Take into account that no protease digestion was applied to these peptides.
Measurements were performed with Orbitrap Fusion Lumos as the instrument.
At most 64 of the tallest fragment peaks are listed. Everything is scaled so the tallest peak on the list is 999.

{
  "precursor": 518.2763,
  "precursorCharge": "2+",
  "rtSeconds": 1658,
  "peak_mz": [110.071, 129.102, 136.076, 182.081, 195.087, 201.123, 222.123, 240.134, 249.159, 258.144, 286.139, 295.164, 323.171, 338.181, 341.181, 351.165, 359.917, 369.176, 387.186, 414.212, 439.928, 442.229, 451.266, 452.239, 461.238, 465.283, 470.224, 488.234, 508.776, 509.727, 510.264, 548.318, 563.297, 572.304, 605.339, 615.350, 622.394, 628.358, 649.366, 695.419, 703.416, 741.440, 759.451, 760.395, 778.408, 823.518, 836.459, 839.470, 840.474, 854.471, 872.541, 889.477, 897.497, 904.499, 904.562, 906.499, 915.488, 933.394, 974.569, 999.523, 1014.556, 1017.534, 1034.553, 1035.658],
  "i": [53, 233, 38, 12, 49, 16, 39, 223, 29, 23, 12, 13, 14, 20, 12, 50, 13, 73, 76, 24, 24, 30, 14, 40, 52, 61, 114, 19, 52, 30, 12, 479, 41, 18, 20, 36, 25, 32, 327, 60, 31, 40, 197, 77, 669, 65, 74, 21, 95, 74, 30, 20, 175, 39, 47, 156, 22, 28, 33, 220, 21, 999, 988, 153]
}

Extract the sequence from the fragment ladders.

The neutral mass of the precursor (m/z 518.2763, 2+) is 1034.538 Da.

y series, reading in from the C-terminus, initial value water plus a proton (19.018):
y1 182.081: +163.063 = Y
y2 338.181: +156.100 = R
y3 451.266: +113.085 = L/I
y4 548.318: +97.052 = P
y5 649.366: +101.048 = T
y6 778.408: +129.042 = E
y7 906.499: +128.091 = K
What is left from the last y ion to MH+: 129.05 = E

The b series goes from the N-terminus, and its starting value is a proton (1.007):
b2 258.144: +257.137 = perhaps E + K, or R + T (order unknown)
b3 387.186: +129.042 = E
b4 488.234: +101.048 = T
b(n) 854.471: +366.237 = a gap (residues unknown)
How far from the last b ion to MH+ minus water? 163.06 = Y

The match is the peptide EKETPLRY. Its calculated mass is 1034.540 Da. The masses do not tell L from I, so that choice is not read from the ladders.

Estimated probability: 0.99
Matched peaks:
imm Y 136.076
y1 182.081
b2-H2O 240.134
b2 258.144
y2 338.181
b3-H2O 369.176
b3 387.186
y3 451.266
b4-H2O 470.224
b4 488.234
y4 548.318
y5 649.366
y6-H2O 760.395
y6 778.408
b7-H2O 836.459
b7 854.471
y7-NH3 889.477
y7 906.499